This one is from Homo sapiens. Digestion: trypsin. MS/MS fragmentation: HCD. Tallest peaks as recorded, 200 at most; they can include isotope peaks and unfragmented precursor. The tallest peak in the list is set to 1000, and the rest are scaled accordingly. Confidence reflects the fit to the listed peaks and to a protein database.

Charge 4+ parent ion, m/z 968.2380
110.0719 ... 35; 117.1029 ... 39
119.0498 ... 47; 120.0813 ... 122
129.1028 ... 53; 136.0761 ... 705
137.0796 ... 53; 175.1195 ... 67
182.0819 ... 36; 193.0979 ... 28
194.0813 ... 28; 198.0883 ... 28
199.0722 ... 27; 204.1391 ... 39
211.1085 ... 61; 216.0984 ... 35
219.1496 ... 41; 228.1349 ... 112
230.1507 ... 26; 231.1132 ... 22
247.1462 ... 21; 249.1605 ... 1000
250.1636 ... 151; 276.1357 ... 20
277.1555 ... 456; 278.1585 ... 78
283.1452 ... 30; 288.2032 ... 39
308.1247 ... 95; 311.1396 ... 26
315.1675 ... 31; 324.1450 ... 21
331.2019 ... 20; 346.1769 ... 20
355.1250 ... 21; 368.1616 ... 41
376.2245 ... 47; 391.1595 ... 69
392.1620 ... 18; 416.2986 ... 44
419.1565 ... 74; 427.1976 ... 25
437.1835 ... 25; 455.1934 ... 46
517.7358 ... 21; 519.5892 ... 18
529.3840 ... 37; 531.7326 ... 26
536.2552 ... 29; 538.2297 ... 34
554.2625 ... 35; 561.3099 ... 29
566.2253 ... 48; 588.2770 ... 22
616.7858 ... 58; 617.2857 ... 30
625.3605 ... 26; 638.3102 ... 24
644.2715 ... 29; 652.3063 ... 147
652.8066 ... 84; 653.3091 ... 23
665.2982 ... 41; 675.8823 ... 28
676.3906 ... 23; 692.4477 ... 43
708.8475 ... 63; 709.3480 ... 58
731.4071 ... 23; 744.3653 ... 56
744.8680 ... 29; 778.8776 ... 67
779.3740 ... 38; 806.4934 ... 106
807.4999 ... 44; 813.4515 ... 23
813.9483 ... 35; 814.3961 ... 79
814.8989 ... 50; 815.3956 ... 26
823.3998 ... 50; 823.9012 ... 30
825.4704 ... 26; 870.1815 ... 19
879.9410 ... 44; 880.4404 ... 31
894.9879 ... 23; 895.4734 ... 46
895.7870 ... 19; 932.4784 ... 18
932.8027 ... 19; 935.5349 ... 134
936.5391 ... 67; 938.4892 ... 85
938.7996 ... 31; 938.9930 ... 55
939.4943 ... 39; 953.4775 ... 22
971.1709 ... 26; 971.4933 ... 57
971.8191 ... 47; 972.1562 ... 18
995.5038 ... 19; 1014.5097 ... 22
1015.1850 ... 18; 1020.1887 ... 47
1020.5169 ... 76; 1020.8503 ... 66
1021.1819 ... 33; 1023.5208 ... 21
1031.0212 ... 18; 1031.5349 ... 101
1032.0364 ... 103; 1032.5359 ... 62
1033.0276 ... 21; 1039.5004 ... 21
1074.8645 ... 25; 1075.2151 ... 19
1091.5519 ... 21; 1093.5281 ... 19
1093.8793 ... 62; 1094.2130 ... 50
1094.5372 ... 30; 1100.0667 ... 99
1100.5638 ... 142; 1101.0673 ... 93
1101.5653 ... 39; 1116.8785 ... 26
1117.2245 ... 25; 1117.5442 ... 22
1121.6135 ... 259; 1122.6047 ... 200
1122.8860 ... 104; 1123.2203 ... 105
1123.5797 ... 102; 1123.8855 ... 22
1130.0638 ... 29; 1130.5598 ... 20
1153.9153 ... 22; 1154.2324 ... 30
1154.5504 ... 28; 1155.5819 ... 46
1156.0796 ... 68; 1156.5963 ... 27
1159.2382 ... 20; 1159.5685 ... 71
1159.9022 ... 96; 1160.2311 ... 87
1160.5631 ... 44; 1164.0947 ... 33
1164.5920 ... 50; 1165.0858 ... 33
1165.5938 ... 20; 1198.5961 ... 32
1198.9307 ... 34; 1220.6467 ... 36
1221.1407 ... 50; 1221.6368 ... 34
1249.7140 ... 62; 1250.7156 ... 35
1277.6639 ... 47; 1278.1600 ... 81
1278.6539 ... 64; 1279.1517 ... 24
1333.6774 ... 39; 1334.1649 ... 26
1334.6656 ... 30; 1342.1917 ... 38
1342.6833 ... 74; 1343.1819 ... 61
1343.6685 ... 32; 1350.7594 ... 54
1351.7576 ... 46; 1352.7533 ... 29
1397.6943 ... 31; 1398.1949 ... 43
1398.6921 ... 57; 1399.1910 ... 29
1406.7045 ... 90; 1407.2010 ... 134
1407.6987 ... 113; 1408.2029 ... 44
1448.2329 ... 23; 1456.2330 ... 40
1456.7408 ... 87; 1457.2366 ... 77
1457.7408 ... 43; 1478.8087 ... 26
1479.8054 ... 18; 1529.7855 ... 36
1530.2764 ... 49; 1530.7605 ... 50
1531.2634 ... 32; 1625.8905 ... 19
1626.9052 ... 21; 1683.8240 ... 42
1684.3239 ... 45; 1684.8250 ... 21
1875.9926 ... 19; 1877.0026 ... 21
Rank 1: YIVQSGYFVEENLQHWSYFQTKWENYLKLR picked at isotope +1 (highly likely)
Matched intensity: 65% | Bond coverage: 25 of 29 | From protein: ADP-ribosylhydrolase ARH1 (ADPRH, P54922) | Residues: 205-234 | Residues whose order the peaks leave open: Y1-I2, Q4-Y7
Matched peaks: {"249.1605": "a2+", "136.0761": "imm(Y)", "277.1555": "b2+", "1121.6135": "y8+", "250.1636": "a2+ isotope", "1100.5638": "y16++ isotope", "935.5349": "y7+", "1407.2010": "y21++ isotope", "120.0813": "imm(F)", "1407.6987": "y21++ 2nd isotope", "228.1349": "int VQ", "806.4934": "y6+", "1032.0364": "y15++ isotope", "1031.5349": "y15++", "1100.0667": "y16++", "308.1247": "int SGY", "1101.0673": "y16++ 2nd isotope", "1406.7045": "y21++", "1456.7408": "y22++ isotope", "938.4892": "y14++", "1278.1600": "y19++ isotope", "278.1585": "b2+ isotope", "1457.2366": "y22++ 2nd isotope", "1020.5169": "y23+++ isotope", "1342.6833": "y20++ isotope", "1156.0796": "y17-NH3++ isotope", "936.5391": "y7+ isotope", "175.1195": "y1+", "1020.8503": "y23+++ 2nd isotope", "1278.6539": "y19++ 2nd isotope", "1249.7140": "y9+", "1032.5359": "y15++ 2nd isotope", "1343.1819": "y20++ 2nd isotope", "1398.6921": "y21-H2O++ 2nd isotope", "938.9930": "y14++ isotope", "1350.7594": "y10+", "137.0796": "imm(Y) isotope", "1164.5920": "y17++ isotope", "1221.1407": "y18++ isotope", "1530.2764": "y23++ isotope", "376.2245": "b3+", "1020.1887": "y23+++", "1277.6639": "y19++", "455.1934": "int SGYF", "1155.5819": "y17-NH3++", "1351.7576": "y10+ isotope", "1408.2029": "y21++ 3rd isotope", "807.4999": "y6+ isotope", "416.2986": "y3+", "1398.1949": "y21-H2O++ isotope", "692.4477": "y5+", "1457.7408": "y22++ 3rd isotope", "219.1496": "int FV-CO", "368.1616": "int GYF", "1456.2330": "y22++", "288.2032": "y2+", "939.4943": "y14++ 2nd isotope", "1333.6774": "y20-NH3++", "1101.5653": "y16++ 3rd isotope", "1342.1917": "y20++", "529.3840": "y4+", "1529.7855": "y23++", "1220.6467": "y18++", "216.0984": "int QS", "813.9483": "y12++ isotope", "110.0719": "imm(H)", "1250.7156": "y9+ isotope", "1221.6368": "y18++ 2nd isotope", "1021.1819": "y23+++ 3rd isotope", "1164.0947": "y17++", "1165.0858": "y17++ 2nd isotope", "315.1675": "int VQS", "1397.6943": "y21-H2O++", "283.1452": "int YF-CO", "561.3099": "y8++", "1399.1910": "y21-H2O++ 3rd isotope", "1352.7533": "y10+ 2nd isotope", "675.8823": "y10++", "198.0883": "int QS-H2O", "230.1507": "int TK", "625.3605": "y9++", "971.1709": "y22+++", "1478.8087": "y11+", "311.1396": "int YF", "437.1835": "int WSY", "1279.1517": "y19++ 3rd isotope", "894.9879": "y13++", "813.4515": "y12++", "731.4071": "y11-NH3++", "324.1450": "int HW", "1091.5519": "y16-NH3++", "247.1462": "int FV", "1626.9052": "y12+ isotope", "1877.0026": "y14+ isotope", "276.1357": "int FQ", "1165.5938": "y17++ 3rd isotope", "1875.9926": "y14+", "1625.8905": "y12+", "1479.8054": "y11+ isotope"}